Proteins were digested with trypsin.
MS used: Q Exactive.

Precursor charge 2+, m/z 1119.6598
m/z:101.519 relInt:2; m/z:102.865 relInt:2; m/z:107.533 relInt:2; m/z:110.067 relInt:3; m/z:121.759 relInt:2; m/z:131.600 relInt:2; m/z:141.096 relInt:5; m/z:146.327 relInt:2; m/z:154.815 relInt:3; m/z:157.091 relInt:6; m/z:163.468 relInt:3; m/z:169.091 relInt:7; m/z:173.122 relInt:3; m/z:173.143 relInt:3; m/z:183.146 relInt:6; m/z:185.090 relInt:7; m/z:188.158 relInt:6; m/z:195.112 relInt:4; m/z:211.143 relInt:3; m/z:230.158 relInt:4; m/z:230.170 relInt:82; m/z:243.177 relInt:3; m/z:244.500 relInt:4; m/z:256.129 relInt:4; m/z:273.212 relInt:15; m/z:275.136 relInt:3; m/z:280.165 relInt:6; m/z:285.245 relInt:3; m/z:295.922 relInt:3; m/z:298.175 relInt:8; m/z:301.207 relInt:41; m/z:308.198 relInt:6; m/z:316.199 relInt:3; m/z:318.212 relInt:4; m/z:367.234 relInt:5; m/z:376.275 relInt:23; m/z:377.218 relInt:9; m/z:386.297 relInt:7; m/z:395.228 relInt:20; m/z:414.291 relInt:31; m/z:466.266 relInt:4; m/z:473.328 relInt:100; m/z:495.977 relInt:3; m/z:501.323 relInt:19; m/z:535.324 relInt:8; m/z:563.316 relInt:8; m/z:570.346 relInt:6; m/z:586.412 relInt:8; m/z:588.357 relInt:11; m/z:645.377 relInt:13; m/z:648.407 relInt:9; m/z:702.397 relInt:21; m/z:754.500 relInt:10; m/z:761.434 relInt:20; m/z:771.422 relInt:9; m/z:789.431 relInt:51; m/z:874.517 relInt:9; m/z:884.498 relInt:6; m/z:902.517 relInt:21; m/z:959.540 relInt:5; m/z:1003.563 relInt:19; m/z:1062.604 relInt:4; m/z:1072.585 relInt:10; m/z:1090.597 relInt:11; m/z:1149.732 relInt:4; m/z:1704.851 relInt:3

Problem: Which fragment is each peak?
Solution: {"376.275": "y1", "473.328": "y2", "586.412": "y3", "754.500": "y5", "301.207": "b1", "414.291": "b2", "501.323": "b3", "588.357": "b4", "645.377": "b5", "702.397": "b6", "789.431": "b7", "902.517": "b8", "1003.563": "b9", "1090.597": "b10", "570.346": "b4-H2O", "771.422": "b7-H2O", "884.498": "b8-H2O", "1072.585": "b10-H2O", "273.212": "a1", "386.297": "a2", "761.434": "a7", "874.517": "a8", "1062.604": "a10", "195.112": "internal PP", "211.143": "internal PL", "256.129": "internal SPA", "280.165": "internal PLS-H2O", "298.175": "internal PLS", "308.198": "internal PPL", "395.228": "internal SPPL", "466.266": "internal PLSPA", "563.316": "internal PPLSPA", "230.170": "tag ion"}

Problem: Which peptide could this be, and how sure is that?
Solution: [+229.1629]-ALSSGGSITSPPLSPALPK[+229.1629]
How sure: 0.99

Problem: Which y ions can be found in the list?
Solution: y1, y2, y3 and y5.

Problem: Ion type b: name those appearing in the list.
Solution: b1, b2, b3, b4, b5, b6, b7, b8, b9 and b10.

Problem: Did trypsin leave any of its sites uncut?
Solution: Zero missed sites.